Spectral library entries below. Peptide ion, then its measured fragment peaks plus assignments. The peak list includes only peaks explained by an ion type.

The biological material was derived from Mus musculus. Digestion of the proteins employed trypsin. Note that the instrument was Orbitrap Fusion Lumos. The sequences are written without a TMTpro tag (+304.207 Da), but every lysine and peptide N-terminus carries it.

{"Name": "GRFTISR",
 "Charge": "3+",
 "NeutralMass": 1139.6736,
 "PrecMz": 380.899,
 "msms": [[112.087, 27, "imm. R-NH3"], [120.081, 47, "imm. F"], [157.108, 6, "y(1)-H2O"], [158.092, 35, "y(1)-NH3"], [175.119, 100, "y(1)"], [221.128, 7, "internal FT-CO"], [244.141, 6, "y(2)-H2O"], [245.124, 35, "y(2)-NH3"], [249.123, 8, "internal FT"], [262.151, 37, "y(2)"], [305.214, 10, "tag ion"], [358.205, 8, "y(3)-NH3"], [362.236, 15, "b(1)"], [375.235, 41, "y(3)"], [458.272, 7, "y(4)-H2O"], [476.282, 55, "y(4)"], [501.311, 30, "b(2)-NH3"], [518.337, 12, "b(2)"], [605.338, 8, "y(5)-H2O"], [623.351, 66, "y(5)"], [648.378, 9, "b(3)-NH3"], [738.458, 6, "a(4)"], [762.426, 15, "y(6)-NH3"], [766.453, 8, "b(4)"]]}
Assignment confidence: good
Not ruled out: GRFTLSR [speculative]

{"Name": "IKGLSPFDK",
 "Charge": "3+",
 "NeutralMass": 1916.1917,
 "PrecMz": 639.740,
 "msms": [[120.081, 28, "imm. F"], [305.214, 75, "tag ion"], [390.304, 28, "a(1)"], [418.299, 49, "b(1)"], [451.320, 100, "y(1)"], [454.314, 13, "b(3)++"], [566.346, 14, "y(2)"], [733.947, 12, "b(8)++"], [810.467, 40, "y(4)"], [897.499, 29, "y(5)"], [992.711, 16, "a(4)"], [1020.705, 20, "b(4)"], [1067.606, 15, "y(7)"], [1107.739, 33, "b(5)"], [1499.908, 14, "y(8)"]]}
Assignment confidence: firm

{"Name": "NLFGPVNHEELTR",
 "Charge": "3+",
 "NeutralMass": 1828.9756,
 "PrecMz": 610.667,
 "msms": [[110.071, 26, "imm. H"], [120.081, 51, "imm. F"], [155.082, 7, "internal GP"], [158.092, 4, "y(1)-NH3"], [169.134, 17, "internal PV-CO"], [175.119, 20, "y(1)"], [197.129, 4, "internal PV"], [224.114, 3, "internal NH-CO"], [252.109, 8, "internal NH"], [254.150, 2, "internal GPV"], [259.140, 6, "y(2)-NH3"], [267.109, 5, "internal HE"], [276.167, 5, "y(2)"], [305.215, 7, "tag ion"], [311.172, 4, "internal PVN"], [368.193, 2, "internal GPVN"], [381.152, 5, "internal NHE"], [389.251, 13, "y(3)"], [419.258, 60, "b(1)"], [500.283, 3, "y(4)-H2O"], [504.347, 17, "a(2)"], [510.195, 3, "internal NHEE"], [518.294, 26, "y(4)"], [532.342, 81, "b(2)"], [604.994, 4, "precursor-NH3+++"], [629.326, 5, "y(5)-H2O"], [647.337, 40, "y(5)"], [651.416, 9, "a(3)"], [679.410, 38, "b(3)"], [736.432, 100, "b(4)"], [767.373, 3, "y(6)-NH3"], [784.395, 51, "y(6)"], [881.413, 16, "y(7)-NH3"], [898.438, 48, "y(7)"], [904.558, 5, "a(6)"], [932.554, 6, "b(6)"], [980.480, 5, "y(8)-NH3"], [997.507, 16, "y(8)"], [1046.594, 8, "b(7)"], [1077.536, 7, "y(9)-NH3"], [1094.560, 22, "y(9)"], [1134.558, 13, "y(10)-NH3"], [1151.581, 32, "y(10)"], [1183.655, 2, "b(8)"], [1281.626, 3, "y(11)-NH3"], [1298.651, 9, "y(11)"], [1441.740, 2, "b(10)"]]}
Assignment confidence: firm

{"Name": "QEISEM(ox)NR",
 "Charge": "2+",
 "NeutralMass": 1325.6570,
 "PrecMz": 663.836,
 "msms": [[112.087, 12, "imm. R-NH3"], [175.119, 85, "y(1)"], [272.135, 39, "y(2)-NH3"], [289.162, 44, "y(2)"], [305.214, 35, "tag ion"], [330.165, 11, "internal EIS"], [405.279, 13, "a(1)"], [433.273, 64, "b(1)"], [436.197, 14, "y(3)"], [534.321, 20, "a(2)"], [562.316, 100, "b(2)"], [588.275, 25, "y(5)-CH4SO"], [647.403, 22, "a(3)"], [675.399, 59, "b(3)"], [701.358, 57, "y(6)-CH4SO"], [734.437, 11, "a(4)"], [744.423, 13, "b(4)-H2O"], [762.430, 52, "b(4)"], [765.354, 12, "y(6)"], [830.399, 38, "y(7)-CH4SO"], [863.479, 39, "a(5)"], [873.463, 17, "b(5)-H2O"], [891.473, 67, "b(5)"], [894.396, 12, "y(7)"], [974.511, 14, "b(6)-CH4SO"]]}
Assignment confidence: firm